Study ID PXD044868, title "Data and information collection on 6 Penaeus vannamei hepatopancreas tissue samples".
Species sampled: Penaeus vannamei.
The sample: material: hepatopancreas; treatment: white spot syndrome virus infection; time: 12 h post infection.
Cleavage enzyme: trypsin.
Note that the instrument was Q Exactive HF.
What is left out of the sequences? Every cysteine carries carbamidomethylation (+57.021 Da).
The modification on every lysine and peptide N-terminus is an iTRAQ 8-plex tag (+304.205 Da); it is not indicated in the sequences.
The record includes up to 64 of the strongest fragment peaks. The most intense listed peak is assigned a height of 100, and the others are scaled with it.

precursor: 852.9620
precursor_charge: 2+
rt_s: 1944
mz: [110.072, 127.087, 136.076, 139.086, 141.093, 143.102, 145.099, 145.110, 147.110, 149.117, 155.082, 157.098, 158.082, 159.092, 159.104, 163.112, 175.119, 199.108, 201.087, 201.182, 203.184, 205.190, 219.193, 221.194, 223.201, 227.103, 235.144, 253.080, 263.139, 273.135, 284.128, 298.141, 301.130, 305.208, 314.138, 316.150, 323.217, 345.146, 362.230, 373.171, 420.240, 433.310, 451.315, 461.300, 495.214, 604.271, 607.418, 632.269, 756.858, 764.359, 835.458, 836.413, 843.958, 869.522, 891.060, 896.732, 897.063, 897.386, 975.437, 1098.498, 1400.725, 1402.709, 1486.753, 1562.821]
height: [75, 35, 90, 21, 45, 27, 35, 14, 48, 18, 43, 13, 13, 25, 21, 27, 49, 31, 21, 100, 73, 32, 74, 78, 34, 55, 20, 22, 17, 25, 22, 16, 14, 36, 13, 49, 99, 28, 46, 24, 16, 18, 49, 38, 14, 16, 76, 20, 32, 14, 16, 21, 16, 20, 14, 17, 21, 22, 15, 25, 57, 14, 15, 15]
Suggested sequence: GVMEDFDKR [90%]
Modifications: only the fixed ones
Calculated mass: 1703.9126 Da
Bond coverage: 5 of 8
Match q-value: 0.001
Species: Penaeus vannamei
Neutral mass: 1703.909 Da
Assignments: 607.42 -> y(2) | 175.12 -> y(1) | 362.23 -> b(1) | 461.30 -> b(2) | 1098.50 -> b(7) | 836.41 -> b(5) | 869.52 -> y(4) | 433.31 -> a(2) | 843.96 -> p-H2O^2+